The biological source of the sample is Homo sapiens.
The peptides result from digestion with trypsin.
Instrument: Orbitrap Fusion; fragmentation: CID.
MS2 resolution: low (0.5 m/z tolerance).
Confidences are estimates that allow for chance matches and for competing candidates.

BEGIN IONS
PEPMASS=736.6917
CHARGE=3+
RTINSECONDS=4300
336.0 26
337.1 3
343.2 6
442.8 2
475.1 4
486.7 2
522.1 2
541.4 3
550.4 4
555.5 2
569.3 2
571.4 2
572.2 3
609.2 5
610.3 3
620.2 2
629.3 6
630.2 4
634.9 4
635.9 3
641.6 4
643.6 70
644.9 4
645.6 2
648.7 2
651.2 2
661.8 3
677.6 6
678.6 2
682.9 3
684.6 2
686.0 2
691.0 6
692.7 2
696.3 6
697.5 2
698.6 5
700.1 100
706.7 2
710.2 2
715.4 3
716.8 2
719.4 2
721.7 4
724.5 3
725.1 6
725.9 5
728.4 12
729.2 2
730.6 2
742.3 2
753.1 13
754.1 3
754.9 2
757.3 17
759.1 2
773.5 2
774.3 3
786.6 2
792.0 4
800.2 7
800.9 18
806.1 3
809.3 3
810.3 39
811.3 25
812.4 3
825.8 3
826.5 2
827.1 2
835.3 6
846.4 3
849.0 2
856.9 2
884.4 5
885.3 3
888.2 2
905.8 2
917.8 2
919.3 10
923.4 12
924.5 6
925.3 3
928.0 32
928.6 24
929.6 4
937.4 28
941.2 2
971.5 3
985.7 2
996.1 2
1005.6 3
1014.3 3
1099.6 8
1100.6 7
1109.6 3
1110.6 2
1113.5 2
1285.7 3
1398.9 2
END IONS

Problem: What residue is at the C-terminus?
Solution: Y, that is, tyrosine.

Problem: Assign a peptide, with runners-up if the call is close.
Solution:
1. (tmt)-LPEEWSQWLGGSSWPGY (0.99)

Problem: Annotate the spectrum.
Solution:
b9^2+: 700.1
b8^2+: 643.6
y8: 810.3
b14-18^2+: 928.0
b14^2+: 937.4
y3: 336.0
y8 iso1: 811.3
b12^2+: 800.9
b11^2+: 757.3
y7: 753.1
y9: 923.4
b10^2+: 728.4
b7: 1099.6
b7 iso1: 1100.6
y9 iso1: 924.5
b1: 343.2
y6: 696.3
b5: 884.4
y5: 609.2
y10: 1109.6
b6: 971.5
y7 iso1: 754.1
b5 iso1: 885.3
b8: 1285.7
y10 iso1: 1110.6

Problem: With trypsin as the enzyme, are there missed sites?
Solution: The peptide contains none.

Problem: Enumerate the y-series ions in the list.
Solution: y3, y5, y6, y7, y8, y9 and y10.

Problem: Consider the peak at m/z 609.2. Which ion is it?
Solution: The peak at m/z 609.2 is y5: the last 5 residues (SWPGY), charge 1+.